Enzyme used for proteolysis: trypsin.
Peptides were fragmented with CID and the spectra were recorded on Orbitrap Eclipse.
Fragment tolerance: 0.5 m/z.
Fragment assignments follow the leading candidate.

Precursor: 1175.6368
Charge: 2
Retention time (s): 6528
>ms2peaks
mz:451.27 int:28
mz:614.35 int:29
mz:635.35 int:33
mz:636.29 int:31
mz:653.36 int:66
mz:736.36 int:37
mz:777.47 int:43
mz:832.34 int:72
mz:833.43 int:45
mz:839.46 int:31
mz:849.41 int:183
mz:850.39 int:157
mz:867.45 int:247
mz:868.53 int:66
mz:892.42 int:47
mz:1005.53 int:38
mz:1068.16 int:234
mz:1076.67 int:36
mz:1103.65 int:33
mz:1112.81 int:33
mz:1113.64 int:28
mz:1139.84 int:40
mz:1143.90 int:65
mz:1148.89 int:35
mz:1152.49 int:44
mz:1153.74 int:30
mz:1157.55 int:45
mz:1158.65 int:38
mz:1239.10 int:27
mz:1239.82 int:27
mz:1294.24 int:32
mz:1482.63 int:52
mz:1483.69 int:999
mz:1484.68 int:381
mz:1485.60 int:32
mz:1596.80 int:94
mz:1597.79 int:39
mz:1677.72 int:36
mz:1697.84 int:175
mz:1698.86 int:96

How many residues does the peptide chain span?
17 residues in total.

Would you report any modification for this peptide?
Yes. Present: a TMTpro tag on K17.

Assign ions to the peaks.
451.27  y1 +K[+304.2071]
614.35  y2 +Y
777.47  y3 +Y
892.42  y4 +D
1005.53  y5 +I
1152.49  y6 +F
1483.69  y9 +PFS
1596.80  y10 +L
1697.84  y11 +T
1068.16  y15(2+)
653.36  b6
867.45  b8 +TL
635.35  b6-H2O
736.36  b7-H2O
839.46  a8
849.41  b8-H2O or y11(2+)
868.53  b8 isotope
1484.68  y9 isotope
1597.79  y10 isotope
1698.86  y11 isotope

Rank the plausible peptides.
  TNPLNITLPFSFIDYYK[+304.2071] (99%)